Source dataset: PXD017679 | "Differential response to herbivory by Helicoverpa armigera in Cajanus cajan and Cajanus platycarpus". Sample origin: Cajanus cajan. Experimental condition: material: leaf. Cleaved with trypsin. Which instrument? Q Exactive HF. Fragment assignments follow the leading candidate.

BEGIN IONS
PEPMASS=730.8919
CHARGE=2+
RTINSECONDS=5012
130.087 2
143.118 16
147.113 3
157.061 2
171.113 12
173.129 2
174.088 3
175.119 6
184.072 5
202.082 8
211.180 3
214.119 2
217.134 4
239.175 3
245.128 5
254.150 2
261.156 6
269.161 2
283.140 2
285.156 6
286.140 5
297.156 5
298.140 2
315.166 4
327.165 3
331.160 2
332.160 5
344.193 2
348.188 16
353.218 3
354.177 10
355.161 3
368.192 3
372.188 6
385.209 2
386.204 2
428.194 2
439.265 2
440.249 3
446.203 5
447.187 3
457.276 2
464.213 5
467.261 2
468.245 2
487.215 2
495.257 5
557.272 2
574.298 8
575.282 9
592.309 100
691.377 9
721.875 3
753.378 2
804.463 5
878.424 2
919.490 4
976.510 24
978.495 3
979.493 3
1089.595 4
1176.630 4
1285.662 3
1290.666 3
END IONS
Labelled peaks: y1 +K (147.113), y2 +N (261.156), y3 +S (348.188), y4 +F (495.257), y5 +P (592.309), y6 +V (691.377), y7 +L (804.463), y8 +D (919.490), y9 +G (976.510), y10 +L (1089.595), y11 +S (1176.630), y12 +N (1290.666), b2 +AV (171.113), b3 +N (285.156), b4 +S (372.188), y1-NH3 (130.087), y3-NH3 (331.160), y5-H2O (574.298), y5-NH3 (575.282), b4-H2O (354.177), b4-NH3 (355.161), b5-H2O (467.261), b5-NH3 (468.245), b8-NH3 (753.378), a2 (143.118), a4 (344.193), internal NS-CO (174.088), internal NS-H2O (184.072), internal NS (202.082), internal VN (214.119), internal PF-CO (217.134), internal PF (245.128), internal LGD (286.140), internal NSL-H2O (297.156), internal NSL (315.166), internal PFS (332.160), internal GDLV (385.209), internal PFSN (446.203)
Assignment: AVNSLGDLVPFSNK
How sure: high, 99%
Close rivals: -
Mods: none
Monoisotopic mass: 1459.7671 Da
Cleavages seen: 12 of 13
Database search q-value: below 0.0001
Protein: allene-oxide cyclase (KK1_002432, A0A151SN37)
Protein positions: 99-112
Protein's organism: Cajanus cajan
Observed mass: 1459.769 Da